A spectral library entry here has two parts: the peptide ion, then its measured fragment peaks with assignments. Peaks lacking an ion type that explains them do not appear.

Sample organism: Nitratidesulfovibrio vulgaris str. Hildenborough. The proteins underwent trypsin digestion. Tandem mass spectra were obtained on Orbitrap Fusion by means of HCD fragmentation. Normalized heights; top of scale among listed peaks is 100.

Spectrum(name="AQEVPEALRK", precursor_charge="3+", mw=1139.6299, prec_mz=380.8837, mz=[129.103, 147.113, 183.077, 200.104, 298.141, 329.147, 357.220, 416.300, 487.337, 598.372, 616.380, 713.434], height=[100, 8, 17, 15, 9, 6, 51, 8, 50, 8, 48, 65], label=["y1-H2O", "y1", "b2-NH3", "b2", "int PEA", "b3", "y6^2", "y3", "y4", "y5-H2O", "y5", "y6"])
P(correct): 0.99

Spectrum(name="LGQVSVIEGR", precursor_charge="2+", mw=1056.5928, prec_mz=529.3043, mz=[101.072, 143.118, 158.093, 171.113, 175.120, 186.088, 232.141, 299.173, 361.184, 435.248, 474.270, 573.338, 660.371, 759.440, 887.501, 927.493, 944.517], height=[26, 4, 4, 8, 25, 4, 17, 44, 13, 17, 27, 22, 100, 58, 12, 5, 18], label=["immonium Q", "a2", "y1-NH3", "b2", "y1", "int GQ", "y2", "b3", "y3", "y8-H2O^2", "y4", "y5", "y6", "y7", "y8", "y9-NH3", "y9"])
P(correct): 0.99

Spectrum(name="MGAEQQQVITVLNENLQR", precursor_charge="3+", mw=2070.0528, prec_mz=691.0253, mz=[175.119, 189.071, 303.179, 416.263, 517.210, 530.307, 645.271, 659.352, 756.369, 773.326, 773.395, 869.453, 872.398, 886.478, 985.546, 1068.514, 1086.597, 1199.684], height=[21, 5, 8, 6, 8, 24, 15, 27, 18, 27, 100, 16, 51, 76, 21, 21, 48, 17], label=["y1", "b2", "y2", "y3", "b5", "y4", "b6", "y5", "y6-NH3", "b7", "y6", "y7-NH3", "b8", "y7", "y8", "b10-H2O", "y9", "y10"])
P(correct): 0.99

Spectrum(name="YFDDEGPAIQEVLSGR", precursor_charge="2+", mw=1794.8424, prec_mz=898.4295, mz=[120.081, 136.076, 175.119, 231.062, 232.141, 263.102, 283.145, 302.100, 311.140, 319.174, 360.105, 417.128, 426.167, 432.259, 531.326, 535.307, 541.194, 660.371, 770.421, 788.428, 901.516, 972.548, 1069.604, 1126.627, 1255.672, 1256.675, 1370.691, 1371.698, 1485.723], height=[26, 59, 5, 12, 13, 4, 71, 5, 19, 35, 6, 5, 6, 32, 18, 5, 6, 19, 6, 61, 24, 7, 77, 100, 12, 14, 6, 6, 23], label=["immonium F", "immonium Y", "y1", "int DD", "y2", "int FD", "a2", "int DEG", "b2", "y3", "int DDE", "int DDEG", "b3", "y4", "y5", "y10^2", "b4", "y6", "y7-H2O", "y7", "y8", "y9", "y10", "y11", "y12", "y12+i", "y13", "y13+i", "y14"])
P(correct): 0.99

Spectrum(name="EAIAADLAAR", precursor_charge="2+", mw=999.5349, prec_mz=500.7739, mz=[102.055, 143.082, 157.134, 173.093, 175.120, 183.077, 185.129, 201.088, 246.157, 258.108, 296.161, 314.173, 317.194, 367.198, 371.193, 430.278, 491.776, 545.307, 616.344, 687.382, 800.464], height=[3, 3, 11, 19, 28, 11, 10, 34, 4, 3, 23, 4, 11, 4, 3, 32, 15, 42, 54, 100, 23], label=["a1", "int AA", "int AI-CO", "a2", "y1", "b2-H2O", "int AI", "b2", "y2", "int AAD", "b3-H2O", "b3", "y3", "b4-H2O", "int IAAD", "y4", "prec-H2O^2", "y5", "y6", "y7", "y8"])
P(correct): 0.99

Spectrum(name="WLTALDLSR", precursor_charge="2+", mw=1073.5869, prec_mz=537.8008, mz=[159.092, 173.093, 175.119, 262.151, 272.177, 300.172, 375.236, 490.267, 603.349, 674.386, 757.426, 775.434, 870.507, 888.519], height=[20, 2, 6, 1, 45, 10, 15, 8, 17, 25, 2, 100, 4, 25], label=["immonium W", "int TA", "y1", "y2", "a2", "b2", "y3", "y4", "y5", "y6", "y7-H2O", "y7", "y8-H2O", "y8"])
P(correct): 0.99